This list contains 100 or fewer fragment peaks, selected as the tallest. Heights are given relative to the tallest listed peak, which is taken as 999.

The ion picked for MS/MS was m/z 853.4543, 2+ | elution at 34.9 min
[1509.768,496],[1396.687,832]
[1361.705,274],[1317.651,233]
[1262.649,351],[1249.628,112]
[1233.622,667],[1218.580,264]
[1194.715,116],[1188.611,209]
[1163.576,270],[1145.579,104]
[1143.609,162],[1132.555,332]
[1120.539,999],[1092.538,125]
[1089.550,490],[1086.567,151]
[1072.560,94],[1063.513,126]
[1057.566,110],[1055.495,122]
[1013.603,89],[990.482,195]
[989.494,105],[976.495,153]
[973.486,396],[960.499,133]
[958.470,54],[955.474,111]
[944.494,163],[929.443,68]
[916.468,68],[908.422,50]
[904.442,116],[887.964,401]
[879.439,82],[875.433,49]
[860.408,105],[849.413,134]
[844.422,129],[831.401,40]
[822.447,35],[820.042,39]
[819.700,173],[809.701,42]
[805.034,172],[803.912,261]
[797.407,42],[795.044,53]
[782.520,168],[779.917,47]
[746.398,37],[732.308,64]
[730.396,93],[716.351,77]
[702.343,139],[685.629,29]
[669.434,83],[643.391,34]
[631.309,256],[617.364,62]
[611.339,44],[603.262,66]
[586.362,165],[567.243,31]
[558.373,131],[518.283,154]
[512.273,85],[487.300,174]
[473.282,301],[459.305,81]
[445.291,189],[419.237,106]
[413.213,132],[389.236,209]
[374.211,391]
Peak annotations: y3 +KLE = 389.236, y4 +E = 518.283, y6 +EV = 746.398, y7 +E = 875.433, y8 +T = 976.495, y9 +S = 1063.513, y10 +G = 1120.539, y11 +I = 1233.622, y12 +Y = 1396.687, y13 +L = 1509.768, y14 2+ +P = 803.912, b4 = 473.282, b5 +I = 586.362, b6 +G = 643.391, b9 +STE = 960.499, b10 +E = 1089.550, b11 +V = 1188.611, b12 +E = 1317.651, b14 2+ +KL = 779.917, y8-H2O = 958.470, int(PLY) = 374.211
Sequence: VPLYIGSTEEVEKLE
Probability correct: 0.99
Alternatives: none close
Modified residues: none
Molecular formula: C77H124N16O27
Calculated mass: 1704.8822 Da
Precursor mass error: +7.0 ppm
Intensity explained: 45%
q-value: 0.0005
Residues whose order the peaks leave open: K13-L14

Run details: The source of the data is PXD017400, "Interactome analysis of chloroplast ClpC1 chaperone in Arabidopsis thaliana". Taxon: Arabidopsis thaliana. The digesting enzyme was trypsin. Measurements were performed with Q Exactive as the instrument.